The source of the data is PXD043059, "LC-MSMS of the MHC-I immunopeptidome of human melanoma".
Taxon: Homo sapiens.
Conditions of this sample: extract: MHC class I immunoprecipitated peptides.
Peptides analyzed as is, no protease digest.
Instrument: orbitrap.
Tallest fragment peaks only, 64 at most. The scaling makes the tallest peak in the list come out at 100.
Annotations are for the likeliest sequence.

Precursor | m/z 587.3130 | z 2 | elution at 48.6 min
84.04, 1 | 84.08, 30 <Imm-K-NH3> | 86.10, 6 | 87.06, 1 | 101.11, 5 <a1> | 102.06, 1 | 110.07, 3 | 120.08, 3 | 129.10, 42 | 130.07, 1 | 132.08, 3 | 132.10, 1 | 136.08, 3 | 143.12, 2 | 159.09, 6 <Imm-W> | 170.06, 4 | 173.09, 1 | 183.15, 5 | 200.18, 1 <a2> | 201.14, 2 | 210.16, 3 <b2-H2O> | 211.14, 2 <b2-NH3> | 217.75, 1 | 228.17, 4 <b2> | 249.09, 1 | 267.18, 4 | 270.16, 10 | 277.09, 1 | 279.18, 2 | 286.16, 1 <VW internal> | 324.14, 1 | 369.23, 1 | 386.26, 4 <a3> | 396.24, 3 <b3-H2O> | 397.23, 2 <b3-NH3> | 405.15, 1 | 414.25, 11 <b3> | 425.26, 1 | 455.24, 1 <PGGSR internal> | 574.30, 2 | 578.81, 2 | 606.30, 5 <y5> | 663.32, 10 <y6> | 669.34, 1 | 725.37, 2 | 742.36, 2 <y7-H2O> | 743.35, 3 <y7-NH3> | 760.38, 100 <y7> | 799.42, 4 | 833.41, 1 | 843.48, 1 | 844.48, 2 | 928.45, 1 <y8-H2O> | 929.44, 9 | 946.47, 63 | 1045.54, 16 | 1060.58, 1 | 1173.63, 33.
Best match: KVWPGGSRTW
Conf.: 99%
Modifications: none; Formula: C55H80N16O13; Intensity explained: 45%; Organism: Homo sapiens; Neutral mass: 1172.611 Da